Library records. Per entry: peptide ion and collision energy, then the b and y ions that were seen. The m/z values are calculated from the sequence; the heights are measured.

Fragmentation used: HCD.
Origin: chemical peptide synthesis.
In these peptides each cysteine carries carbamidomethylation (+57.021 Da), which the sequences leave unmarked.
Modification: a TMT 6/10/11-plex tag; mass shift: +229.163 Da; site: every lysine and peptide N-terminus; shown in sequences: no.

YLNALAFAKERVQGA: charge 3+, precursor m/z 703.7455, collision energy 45
147.076[5] "y2"
275.135[4] "y3"
374.203[2] "y4"
393.234[99] "b1"
506.318[51] "b2"
508.806[3] "y7 2+"
530.305[27] "y5"
544.325[3] "y8 2+"
617.859[6] "y9 2+"
620.361[100] "b3"
653.377[6] "y10 2+"
659.347[10] "y6"
691.398[87] "b4"
709.919[3] "y11 2+"
725.945[2] "b9 2+"
745.438[2] "y12 2+"
790.466[4] "b10 2+"
802.460[4] "y13 2+"
804.482[32] "b5"
859.002[3] "y14 2+"
875.519[22] "b6"
1016.605[9] "y7"
1022.587[6] "b7"
1087.642[11] "y8"
1093.624[4] "b8"
1234.711[15] "y9"
1305.748[17] "y10"
1418.832[6] "y11"
1489.869[5] "y12"
1603.912[2] "y13"

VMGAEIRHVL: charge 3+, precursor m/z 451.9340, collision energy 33
132.102[8] "y1"
231.170[8] "y2"
319.211[6] "y5 2+"
329.239[14] "b1"
368.229[2] "y3"
419.251[1] "y7 2+"
460.279[7] "b2"
493.786[92] "b7 2+"
517.301[24] "b3"
524.330[10] "y4"
562.316[100] "b8 2+"
588.338[16] "b4"
611.850[13] "b9 2+"
637.414[10] "y5"
717.380[19] "b5"
766.457[7] "y6"
830.464[4] "b6"
837.494[1] "y7"
894.516[3] "y8"
986.565[4] "b7"
1025.556[1] "y9"

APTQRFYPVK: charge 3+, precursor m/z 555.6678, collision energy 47
286.702[8] "y3 2+"
301.207[97] "b1"
376.276[100] "y1"
392.237[25] "b5 2+"
398.260[8] "b2"
465.772[3] "b6 2+"
475.344[29] "y2"
499.308[34] "b3"
547.303[4] "b7 2+"
572.397[76] "y3"
595.830[3] "b8 2+"
627.366[13] "b4"
682.898[7] "y9 2+"
735.460[15] "y4"
783.467[1] "b5"
882.529[5] "y5"
1190.652[2] "b8"

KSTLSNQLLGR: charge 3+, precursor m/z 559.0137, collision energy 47
175.119[100] "y1"
232.140[22] "y2"
294.218[13] "b1 2+"
337.734[20] "b2 2+"
345.224[22] "y3"
388.258[65] "b3 2+"
444.800[30] "b4 2+"
458.309[20] "y4"
488.316[49] "b5 2+"
545.337[47] "b6 2+"
586.367[10] "y5"
587.428[8] "b1"
609.366[13] "b7 2+"
674.460[5] "b2"
700.410[10] "y6"
787.442[9] "y7"
888.592[4] "b4"
900.526[5] "y8"
975.624[4] "b5"
1001.574[4] "y9"
1088.606[8] "y10"

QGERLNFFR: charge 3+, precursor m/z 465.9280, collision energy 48
120.081[100] "immonium F"
175.119[41] "y1"
322.187[10] "y2"
350.701[10] "b4 2+"
358.229[20] "b1"
407.243[2] "b5 2+"
415.250[19] "b2"
426.746[2] "y6 2+"
464.264[9] "b6 2+"
469.256[9] "y3"
519.778[1] "y8 2+"
544.293[17] "b3"
583.299[11] "y4"
696.383[7] "y5"

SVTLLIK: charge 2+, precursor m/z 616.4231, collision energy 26
317.202[36] "b1"
376.276[100] "y1"
416.271[70] "b2"
489.360[71] "y2"
517.318[45] "b3"
602.444[68] "y3"
630.402[61] "b4"
715.528[32] "y4"
743.486[68] "b5"
816.576[54] "y5"
856.570[70] "b6"
915.644[33] "y6"

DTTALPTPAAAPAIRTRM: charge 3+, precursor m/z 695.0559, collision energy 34
345.197[19] "b1"
407.207[2] "y3"
422.745[8] "y7 2+"
446.245[8] "b2"
458.263[2] "y8 2+"
493.782[2] "y9 2+"
547.292[27] "b3"
577.827[25] "y11 2+"
618.330[100] "b4"
676.877[15] "y13 2+"
731.414[94] "b5"
733.419[12] "y14 2+"
828.466[15] "b6"
844.482[10] "y7"
869.985[6] "y17 2+"
915.519[2] "y8"
929.514[17] "b7"
986.556[4] "y9"
1057.594[2] "y10"
1154.646[8] "y11"
1239.678[2] "b11"
1336.731[4] "b12"
1352.747[2] "y13"

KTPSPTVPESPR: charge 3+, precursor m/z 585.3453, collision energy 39
175.119[23] "y1"
272.172[16] "y2"
293.153[12] "y5 2+"
294.218[19] "b1 2+"
344.742[45] "b2 2+"
359.204[58] "y3"
393.268[2] "b3 2+"
436.784[63] "b4 2+"
441.738[4] "y8 2+"
485.310[3] "b5 2+"
488.246[5] "y4"
535.834[100] "b6 2+"
587.428[15] "b1"
633.895[3] "b8 2+"
684.367[14] "y6"
688.476[10] "b2"
698.416[25] "b9 2+"
741.932[6] "b10 2+"
785.415[12] "y7"
790.458[7] "b11 2+"
872.561[6] "b4"
882.468[31] "y8"
969.500[8] "y9"
1066.553[25] "y10"
1070.661[4] "b6"
1167.600[6] "y11"
1169.729[4] "b7"

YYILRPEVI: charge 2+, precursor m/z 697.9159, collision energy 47
132.102[5] "y1"
231.170[13] "y2"
393.234[66] "b1"
457.266[11] "y4"
469.787[4] "b5 2+"
556.297[100] "b2"
582.834[3] "b7 2+"
613.367[7] "y5"
669.381[64] "b3"
726.451[6] "y6"
782.465[15] "b4"
839.535[4] "y7"
1002.598[5] "y8"

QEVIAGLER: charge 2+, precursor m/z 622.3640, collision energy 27
175.119[100] "y1"
304.162[4] "y2"
358.229[34] "b1"
417.246[2] "y3"
474.267[8] "y4"
487.271[33] "b2"
545.304[9] "y5"
586.340[25] "b3"
658.388[12] "y6"
699.424[21] "b4"
757.457[18] "y7"
770.461[15] "b5"
827.482[17] "b6"
886.499[15] "y8"
940.567[12] "b7"
1069.609[21] "b8"

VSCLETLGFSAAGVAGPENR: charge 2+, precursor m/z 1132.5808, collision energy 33
175.119[36] "y1"
289.162[58] "y2"
329.239[100] "b1"
416.271[42] "b2"
515.257[19] "y4"
572.279[42] "y5"
576.301[47] "b3"
643.316[50] "y6"
689.385[43] "b4"
742.384[8] "y7"
799.406[33] "y8"
818.428[97] "b5"
870.443[21] "y9"
919.476[69] "b6"
941.480[21] "y10"
1028.512[36] "y11"
1032.560[58] "b7"
1089.581[32] "b8"
1175.580[18] "y12"
1232.602[76] "y13"
1236.650[25] "b9"
1323.682[14] "b10"
1345.686[29] "y14"
1394.719[12] "b11"
1446.734[31] "y15"
1465.756[11] "b12"
1522.777[8] "b13"
1575.776[18] "y16"
1621.846[7] "b14"
1688.860[7] "y17"
1692.883[11] "b15"
1848.891[7] "y18"
1935.923[11] "y19"

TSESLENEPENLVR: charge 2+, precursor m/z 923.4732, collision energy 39
175.119[79] "y1"
274.187[11] "y2"
331.218[39] "b1"
387.271[13] "y3"
418.250[22] "b2"
501.314[53] "y4"
547.292[48] "b3"
630.357[3] "y5"
634.325[50] "b4"
727.410[100] "y6"
747.409[33] "b5"
856.452[7] "y7"
876.451[43] "b6"
970.495[21] "y8"
990.494[32] "b7"
1099.538[7] "y9"
1119.537[32] "b8"
1212.622[6] "y10"
1299.654[11] "y11"
1428.697[2] "y12"
1459.675[2] "b11"
1515.729[7] "y13"